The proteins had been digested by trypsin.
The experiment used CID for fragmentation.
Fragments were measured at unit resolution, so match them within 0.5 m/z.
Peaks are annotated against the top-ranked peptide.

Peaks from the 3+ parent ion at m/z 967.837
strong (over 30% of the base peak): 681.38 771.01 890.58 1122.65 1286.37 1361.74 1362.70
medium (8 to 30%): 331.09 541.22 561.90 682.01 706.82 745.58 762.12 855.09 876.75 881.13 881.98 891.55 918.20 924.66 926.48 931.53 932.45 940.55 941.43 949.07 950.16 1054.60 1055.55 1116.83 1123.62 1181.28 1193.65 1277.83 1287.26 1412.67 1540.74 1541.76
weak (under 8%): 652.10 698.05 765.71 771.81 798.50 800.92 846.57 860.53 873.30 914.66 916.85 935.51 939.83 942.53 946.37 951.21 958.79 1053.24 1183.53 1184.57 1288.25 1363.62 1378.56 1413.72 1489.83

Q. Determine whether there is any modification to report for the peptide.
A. The answer is no.

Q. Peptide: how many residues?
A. The peptide is 26 residues long.

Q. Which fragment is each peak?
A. 331.09 [y3 +PSK]; 541.22 [y5 +PI]; 798.50 [y7 +QE]; 926.48 [y8 +Q]; 1122.65 [y10 +PV]; 561.90 [y10^2]; 1193.65 [y11 +A]; 1361.74 [y13 +PA]; 1489.83 [y14 +Q]; 745.58 [y14^2]; 924.66 [y17^2 +ETQ]; 1183.53 [b10]; 1412.67 [b12 +TQ]; 706.82 [b12^2]; 1540.74 [b13 +Q]; 771.01 [b13^2]; 855.09 [b15^2 +PA]; 890.58 [b16^2 +A]; 1116.83 [b20^2]; 1181.28 [b21^2 +E]; 1286.37 [b23^2 +PI]; 762.12 [b13-H2O^2]; 681.38 [y13^2 or b6]; 1054.60 [b9 or y19^2]; 1123.62 [y10 M+1]; 1362.70 [y13 M+1]; 1413.72 [b12 M+1]; 1541.76 [b13 M+1]

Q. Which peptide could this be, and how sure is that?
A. NPDEKPIFIETQQPAAPVQQEPIPSK
Confidence in the match: 0.99
Alternatives: none close

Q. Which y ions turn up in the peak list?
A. y3, y5, y7, y8, y10, y11, y13, y14 and y17.

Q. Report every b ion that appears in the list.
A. b10, b12, b13, b15, b16, b20, b21 and b23.

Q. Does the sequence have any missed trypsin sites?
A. Zero missed sites.

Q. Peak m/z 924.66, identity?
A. The ion at m/z 924.66 is y17^2, corresponding to the last 17 residues (ETQQPAAPVQQEPIPSK), charge 2+.